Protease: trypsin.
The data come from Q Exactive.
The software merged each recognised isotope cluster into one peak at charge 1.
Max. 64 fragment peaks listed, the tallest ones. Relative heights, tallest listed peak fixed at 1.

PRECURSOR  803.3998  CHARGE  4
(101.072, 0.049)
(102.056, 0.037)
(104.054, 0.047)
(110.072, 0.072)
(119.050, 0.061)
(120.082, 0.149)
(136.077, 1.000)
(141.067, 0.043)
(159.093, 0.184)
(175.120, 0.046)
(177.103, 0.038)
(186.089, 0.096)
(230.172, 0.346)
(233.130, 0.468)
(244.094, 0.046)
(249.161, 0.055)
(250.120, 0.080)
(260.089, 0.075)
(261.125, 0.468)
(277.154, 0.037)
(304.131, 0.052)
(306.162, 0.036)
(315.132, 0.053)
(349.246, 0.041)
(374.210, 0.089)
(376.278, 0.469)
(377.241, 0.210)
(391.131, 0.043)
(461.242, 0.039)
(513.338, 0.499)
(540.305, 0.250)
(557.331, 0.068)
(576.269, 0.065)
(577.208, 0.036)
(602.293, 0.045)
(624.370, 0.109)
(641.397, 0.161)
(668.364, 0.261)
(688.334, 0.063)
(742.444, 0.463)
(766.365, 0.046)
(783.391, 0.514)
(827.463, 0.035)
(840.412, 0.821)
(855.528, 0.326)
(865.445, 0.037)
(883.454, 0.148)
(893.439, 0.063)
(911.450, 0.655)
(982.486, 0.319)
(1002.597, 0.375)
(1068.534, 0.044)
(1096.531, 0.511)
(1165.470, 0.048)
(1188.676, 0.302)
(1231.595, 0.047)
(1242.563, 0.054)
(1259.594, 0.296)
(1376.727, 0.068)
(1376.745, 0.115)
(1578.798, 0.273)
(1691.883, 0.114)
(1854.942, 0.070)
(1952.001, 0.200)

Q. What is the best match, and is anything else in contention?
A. [+229.1629]-FYQDGAANYPYLSDGMWFLTQHK[+229.1629]
P(correct): 99%

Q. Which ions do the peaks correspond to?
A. 101.07 = immonium Q, 104.05 = immonium M, 110.07 = immonium H, 120.08 = immonium F, 136.08 = immonium Y, 159.09 = immonium W, 186.09 = AN internal, 230.17 = whole tag, 233.13 = YP-CO internal, 244.09 = QD internal, 249.16 = YL-CO internal, 260.09 = SDG internal, 261.13 = YP internal, 277.15 = YL internal, 315.13 = DGAA internal, 349.25 = a1, 374.21 = PYL internal, 376.28 = y1, 377.24 = b1, 391.13 = SDGM internal, 461.24 = PYLS internal, 513.34 = y2, 540.31 = b2, 576.27 = PYLSD internal, 624.37 = y3-NH3, 641.40 = y3, 668.36 = b3, 742.44 = y4, 766.37 = b4-NH3, 783.39 = b4, 840.41 = b5, 855.53 = y5, 883.45 = a6, 893.44 = b6-H2O, 911.45 = b6, 982.49 = b7, 1002.60 = y6, 1068.53 = a8, 1096.53 = b8, 1188.68 = y7, 1231.60 = a9, 1242.56 = b9-NH3, 1259.59 = b9, 1578.80 = y11, 1691.88 = y12, 1854.94 = y13, 1952.00 = y14

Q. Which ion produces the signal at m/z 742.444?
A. m/z 742.444 is y4: the last 4 residues (TQHK), charge 1+.

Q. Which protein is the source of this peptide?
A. ABC-type transporter, periplasmic component: NitT family (H16_A0359, Q0KER1), residues 347 to 369.

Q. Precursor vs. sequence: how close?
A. The calculated m/z comes out at 803.3994, for an error of +0.5 ppm.